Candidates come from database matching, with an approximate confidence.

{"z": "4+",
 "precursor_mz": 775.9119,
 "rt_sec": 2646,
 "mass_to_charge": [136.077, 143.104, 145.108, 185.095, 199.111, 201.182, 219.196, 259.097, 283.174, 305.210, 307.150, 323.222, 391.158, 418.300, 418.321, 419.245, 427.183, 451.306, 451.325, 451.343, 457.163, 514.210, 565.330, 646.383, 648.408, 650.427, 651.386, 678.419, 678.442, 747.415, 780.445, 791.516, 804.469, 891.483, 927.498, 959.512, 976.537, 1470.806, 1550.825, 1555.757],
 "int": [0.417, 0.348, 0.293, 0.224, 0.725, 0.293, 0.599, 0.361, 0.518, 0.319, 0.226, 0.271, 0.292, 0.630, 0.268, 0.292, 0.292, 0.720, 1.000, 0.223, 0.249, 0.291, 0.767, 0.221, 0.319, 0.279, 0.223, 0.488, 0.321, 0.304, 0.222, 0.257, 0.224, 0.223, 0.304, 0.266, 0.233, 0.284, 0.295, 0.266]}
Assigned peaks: 419.25 = y3 +PFR, 646.38 = y6 +GVA, 747.42 = y7 +T, 976.54 = y10 +ATG, 1470.81 = y14, 927.50 = y18(2+), 418.30 = b1 +[iTRAQ8plex]-I, 565.33 = b2 +M[Oxidation], 678.42 = b3 +L, 791.52 = b4 +L, 959.51 = y10-NH3, 650.43 = a3, 1550.83 = precursor(2+), 457.16 = internal-PEDD
Interpretation: [iTRAQ8plex]-IM[Oxidation]LLPEDDPNATHIMIATGTGVAPFR
Assignment confidence: 90%
Observed mass: 3099.618 Da

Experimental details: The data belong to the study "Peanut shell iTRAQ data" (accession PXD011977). Sample organism: Arachis hypogaea. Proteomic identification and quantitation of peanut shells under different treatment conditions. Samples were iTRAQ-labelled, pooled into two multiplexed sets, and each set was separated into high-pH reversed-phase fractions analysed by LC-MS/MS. Conditions of this sample: run type: fraction series; material: shell; extract: high-pH reversed-phase peptide fraction; itraq channels: mixed treatment conditions. Proteins were subjected to digestion with trypsin. Instrument = TripleTOF 5600.